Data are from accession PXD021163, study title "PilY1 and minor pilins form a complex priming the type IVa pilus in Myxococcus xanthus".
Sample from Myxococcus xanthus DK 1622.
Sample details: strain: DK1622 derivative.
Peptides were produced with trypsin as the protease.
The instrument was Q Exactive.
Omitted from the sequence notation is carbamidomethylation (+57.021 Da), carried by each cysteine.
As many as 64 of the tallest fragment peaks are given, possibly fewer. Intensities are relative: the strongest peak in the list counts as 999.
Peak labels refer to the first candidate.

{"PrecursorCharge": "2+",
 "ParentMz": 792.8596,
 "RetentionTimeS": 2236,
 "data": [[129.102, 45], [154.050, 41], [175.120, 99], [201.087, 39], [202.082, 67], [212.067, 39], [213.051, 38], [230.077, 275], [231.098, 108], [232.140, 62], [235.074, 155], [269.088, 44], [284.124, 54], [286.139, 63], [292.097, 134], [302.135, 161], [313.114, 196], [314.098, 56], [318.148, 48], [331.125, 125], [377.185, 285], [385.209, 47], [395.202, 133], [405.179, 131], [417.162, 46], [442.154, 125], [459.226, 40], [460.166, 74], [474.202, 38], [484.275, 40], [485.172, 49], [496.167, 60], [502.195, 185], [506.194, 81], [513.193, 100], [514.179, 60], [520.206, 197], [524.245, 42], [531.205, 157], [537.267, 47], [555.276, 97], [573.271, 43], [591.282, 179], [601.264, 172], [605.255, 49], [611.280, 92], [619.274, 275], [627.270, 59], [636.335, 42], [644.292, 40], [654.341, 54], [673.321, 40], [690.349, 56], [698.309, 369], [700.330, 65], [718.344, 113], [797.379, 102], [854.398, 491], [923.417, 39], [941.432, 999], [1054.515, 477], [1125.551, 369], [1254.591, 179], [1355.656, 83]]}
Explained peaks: 175.120 = y1 +R | 232.140 = y2 +G | 395.202 = y3 +Y | 524.245 = y4 +E | 611.280 = y5 +S | 698.309 = y6 +S | 797.379 = y7 +V | 854.398 = y8 +G | 941.432 = y9 +S | 1054.515 = y10 +L | 1125.551 = y11 +A | 1254.591 = y12 +E | 1355.656 = y13 +T | 230.077 = b2 +ND | 331.125 = b3 +T | 460.166 = b4 +E | 531.205 = b5 +A | 644.292 = b6 +L | 923.417 = y9-H2O | 212.067 = b2-H2O | 213.051 = b2-NH3 | 313.114 = b3-H2O | 314.098 = b3-NH3 | 442.154 = b4-H2O | 513.193 = b5-H2O | 514.179 = b5-NH3 | 627.270 = b6-NH3 | 202.082 = a2 | 201.087 = internal EA | 231.098 = internal TE | 284.124 = internal TEA-H2O | 302.135 = internal TEA | 417.162 = internal DTEA
Candidate: NDTEALSGVSSEYGR (prob. 99%)
Elemental formula: C64H101N19O28
Calculated monoisotopic mass: 1583.7063 Da
Precursor error: -1.1 ppm
Intensity explained: 65%
Bond coverage: 13 of 14
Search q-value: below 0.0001